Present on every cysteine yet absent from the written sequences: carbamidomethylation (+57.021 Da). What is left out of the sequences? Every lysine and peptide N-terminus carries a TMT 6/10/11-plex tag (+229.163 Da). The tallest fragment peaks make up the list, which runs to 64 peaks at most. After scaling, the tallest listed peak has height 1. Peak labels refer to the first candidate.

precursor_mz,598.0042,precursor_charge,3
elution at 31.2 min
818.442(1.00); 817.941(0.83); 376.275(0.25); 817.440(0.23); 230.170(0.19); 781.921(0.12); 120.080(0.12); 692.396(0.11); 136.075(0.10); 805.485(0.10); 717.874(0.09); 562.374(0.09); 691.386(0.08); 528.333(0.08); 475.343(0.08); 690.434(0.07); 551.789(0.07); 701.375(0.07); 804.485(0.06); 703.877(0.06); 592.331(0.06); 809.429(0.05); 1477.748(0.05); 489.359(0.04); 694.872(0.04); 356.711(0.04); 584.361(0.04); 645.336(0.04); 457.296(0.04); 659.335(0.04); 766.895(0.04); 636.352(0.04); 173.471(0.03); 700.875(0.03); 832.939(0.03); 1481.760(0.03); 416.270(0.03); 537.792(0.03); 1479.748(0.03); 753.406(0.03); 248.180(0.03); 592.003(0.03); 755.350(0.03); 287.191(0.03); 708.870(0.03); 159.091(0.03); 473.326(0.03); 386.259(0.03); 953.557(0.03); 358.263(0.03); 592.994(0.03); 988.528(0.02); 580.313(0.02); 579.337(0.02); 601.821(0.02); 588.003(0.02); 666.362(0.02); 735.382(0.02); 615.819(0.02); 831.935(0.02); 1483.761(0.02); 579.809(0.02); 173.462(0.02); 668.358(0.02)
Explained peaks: 120.080: immonium F | 136.075: immonium Y | 230.170: cleaved tag | 287.191: b1 | 358.263: a2 | 376.275: y1 | 386.259: b2 | 457.296: b3 | 475.343: y2 | 528.333: b4 | 562.374: y3 | 592.003: precursor-H2O+++ | 592.331: precursor-NH3+++ | 668.358: y9++ | 690.434: y4 | 694.872: y10-H2O++ | 703.877: y10++ | 753.406: y11++ | 804.485: b6 | 988.528: y6
Candidate sequences:
#1 GVAAYLFEQSVK and a sodium ion in place of a proton (+21.982 Da), position not fixed by the fragments [fairly confident]
Source protein: Neutral ceramidase (CTHT_0041230, G0SA72) | Position in protein: 283-294 | Organism: Chaetomium thermophilum

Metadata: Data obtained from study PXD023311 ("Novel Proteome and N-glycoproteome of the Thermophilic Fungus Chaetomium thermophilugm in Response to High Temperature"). Sample origin: Thermochaetoides thermophila. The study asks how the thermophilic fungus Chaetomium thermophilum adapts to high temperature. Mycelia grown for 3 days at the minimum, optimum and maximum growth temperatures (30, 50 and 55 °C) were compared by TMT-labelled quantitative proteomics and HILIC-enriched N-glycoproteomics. Conditions of this sample: strain: CGMCC 3.17990; material: mycelium; medium: CCM medium; time: 3 days growth; temperature: 30, 50 and 55 °C mixed in one TMT set; fraction: 18. Proteins were cut into peptides with trypsin. The fragmentation method was HCD, and the measurements were made on Q Exactive Plus.